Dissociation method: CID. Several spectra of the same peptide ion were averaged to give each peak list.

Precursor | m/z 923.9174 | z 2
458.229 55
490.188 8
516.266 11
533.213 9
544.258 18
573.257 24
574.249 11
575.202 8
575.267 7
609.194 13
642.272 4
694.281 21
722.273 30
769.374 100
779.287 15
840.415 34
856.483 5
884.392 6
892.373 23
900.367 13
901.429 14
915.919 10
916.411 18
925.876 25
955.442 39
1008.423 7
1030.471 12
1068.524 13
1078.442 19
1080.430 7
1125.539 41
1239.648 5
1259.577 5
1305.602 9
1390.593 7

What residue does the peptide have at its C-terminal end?
Residue: arginine (R).

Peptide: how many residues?
17 amino acid residues.

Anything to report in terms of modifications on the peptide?
Yes, it is modified: carbamidomethylation on C2.

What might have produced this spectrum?
1. FC(cam)GEDLGLDAPVDPEGR, 99%

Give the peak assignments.
  769.374 y7
  458.229 y4
  1125.539 y11
  955.442 y9
  840.415 y8
  722.273 b6
  573.257 y5
  892.373 b8
  694.281 a6
  1078.442 b10
  779.287 b7
  1068.524 y10
  609.194 b5

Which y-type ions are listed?
y4, y5, y7, y8, y9, y10 and y11.

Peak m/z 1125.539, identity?
m/z 1125.539 is labelled y11, which refers to the last 11 residues (GLDAPVDPEGR), charge 1+.

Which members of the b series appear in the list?
b5, b6, b7, b8 and b10.